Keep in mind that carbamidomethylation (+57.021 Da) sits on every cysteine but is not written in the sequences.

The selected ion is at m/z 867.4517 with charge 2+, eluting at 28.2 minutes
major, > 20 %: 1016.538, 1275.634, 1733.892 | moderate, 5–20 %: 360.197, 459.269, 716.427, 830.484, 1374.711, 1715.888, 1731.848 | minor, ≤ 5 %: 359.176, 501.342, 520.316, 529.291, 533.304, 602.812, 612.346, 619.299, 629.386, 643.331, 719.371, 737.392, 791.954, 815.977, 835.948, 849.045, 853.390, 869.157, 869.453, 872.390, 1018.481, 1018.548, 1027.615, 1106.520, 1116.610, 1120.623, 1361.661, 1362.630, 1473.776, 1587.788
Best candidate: M[Oxidation]LVVCVGENSQAGIIK [firm]
PTMs: oxidation on M1 | Molecular formula: C73H128N20O24S2 | Precursor error: +2.1 ppm | Observed mass: 1732.889 Da | Order not shown by the fragments: M1-L2, G7-E8, A12-I15
Peak identities: 501.342 is y_5 | 629.386 is y_6 | 716.427 is y_7 | 830.484 is y_8 | 1016.538 is y_10 | 1275.634 is y_12 | 1374.711 is y_13 | 1473.776 is y_14 | 737.392 is y_14++ | 360.197 is b_3 | 459.269 is b_4 | 619.299 is b_5 | 1018.481 is b_9 | 1587.788 is b_15 | 1733.892 is parent | 359.176 is internal VVC

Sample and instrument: Sample origin: Phytophthora nicotianae. Conditions of this sample: material: zoospore flagella membrane fraction; time: zoospore stage; medium: V8 liquid medium, then 2% water agar for 7 days, zoospores released in water; extract: membrane-enriched (Mem-PER), SDS-PAGE gel band in-gel tryptic digest. The enzyme used for digestion was trypsin. What were the spectra measured on? timsTOF Pro.